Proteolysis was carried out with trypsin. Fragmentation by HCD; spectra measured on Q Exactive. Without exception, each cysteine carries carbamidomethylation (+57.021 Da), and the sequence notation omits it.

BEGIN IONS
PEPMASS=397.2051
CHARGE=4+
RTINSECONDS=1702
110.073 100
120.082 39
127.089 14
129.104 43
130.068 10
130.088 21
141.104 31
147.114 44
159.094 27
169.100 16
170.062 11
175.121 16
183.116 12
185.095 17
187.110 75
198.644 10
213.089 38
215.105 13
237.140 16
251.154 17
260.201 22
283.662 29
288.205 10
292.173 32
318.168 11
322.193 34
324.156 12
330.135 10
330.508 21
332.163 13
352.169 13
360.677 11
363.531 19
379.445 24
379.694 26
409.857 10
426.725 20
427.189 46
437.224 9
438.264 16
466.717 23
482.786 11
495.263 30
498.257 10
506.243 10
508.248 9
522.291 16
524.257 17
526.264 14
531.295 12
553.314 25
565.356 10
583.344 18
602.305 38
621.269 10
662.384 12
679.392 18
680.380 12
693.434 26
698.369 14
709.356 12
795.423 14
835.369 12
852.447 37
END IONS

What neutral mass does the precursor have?
1584.791 Da, found by subtracting 1.00728 from the m/z and multiplying the difference by 4.

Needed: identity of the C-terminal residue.
K (lysine).

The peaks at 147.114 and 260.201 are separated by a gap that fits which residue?
Observed difference: 113.087. Matching residue: leucine or isoleucine (L/I). Residue mass: 113.084.

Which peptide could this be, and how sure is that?
APDVDVHGPDWHLK, 0.99

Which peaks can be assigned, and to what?
147.114 = y1, 260.201 = y2, 583.344 = y4, 292.173 = y4++, 698.369 = y5, 795.423 = y6, 852.447 = y7, 426.725 = y7++, 495.263 = y8++, 330.508 = y8+++, 363.531 = y9+++, 602.305 = y10++, 709.356 = y12++, 379.445 = y13++++, 169.100 = b2, 129.104 = y1-H2O, 130.088 = y1-NH3, 283.662 = y4-NH3++, 141.104 = a2, 330.135 = int. DVD, 352.169 = int. DVH, 427.189 = int. PDVD, 110.073 = imm. H, 159.094 = imm. W, 379.694 = y13++++ isotope